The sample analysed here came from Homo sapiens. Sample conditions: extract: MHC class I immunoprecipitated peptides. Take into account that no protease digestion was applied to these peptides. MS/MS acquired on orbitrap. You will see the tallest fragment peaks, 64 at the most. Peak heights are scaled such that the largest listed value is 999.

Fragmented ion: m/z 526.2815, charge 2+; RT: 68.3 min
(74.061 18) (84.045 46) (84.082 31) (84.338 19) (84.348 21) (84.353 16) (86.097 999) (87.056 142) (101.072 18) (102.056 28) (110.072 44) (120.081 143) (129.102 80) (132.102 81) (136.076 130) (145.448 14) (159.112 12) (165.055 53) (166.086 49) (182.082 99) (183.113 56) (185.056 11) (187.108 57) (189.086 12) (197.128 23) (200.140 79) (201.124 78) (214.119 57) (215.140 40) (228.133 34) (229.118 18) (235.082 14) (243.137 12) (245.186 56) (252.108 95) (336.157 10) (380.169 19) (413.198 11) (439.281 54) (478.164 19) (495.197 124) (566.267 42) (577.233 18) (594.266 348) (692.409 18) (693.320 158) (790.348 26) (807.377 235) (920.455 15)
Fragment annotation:
- immonium Q-NH3, 84.045
- immonium L/I, 86.097
- a1+, 87.056
- immonium Q, 101.072
- immonium H, 110.072
- y1+, 132.102
- int NI-CO, 200.140
- int VN, 214.119
- int NI, 228.133
- b2-NH3+, 235.082
- y2+, 245.186
- b2+, 252.108
- b3+, 380.169
- b4-NH3+, 478.164
- b4+, 495.197
- a5+, 566.267
- b5-NH3+, 577.233
- b5+, 594.266
- b7-NH3+, 790.348
- b7+, 807.377
- b8+, 920.455
Best hit: NHQDVVNIL (confidence 99%)
Formula: C45H74N14O15 | Calculated mass: 1050.5458 Da | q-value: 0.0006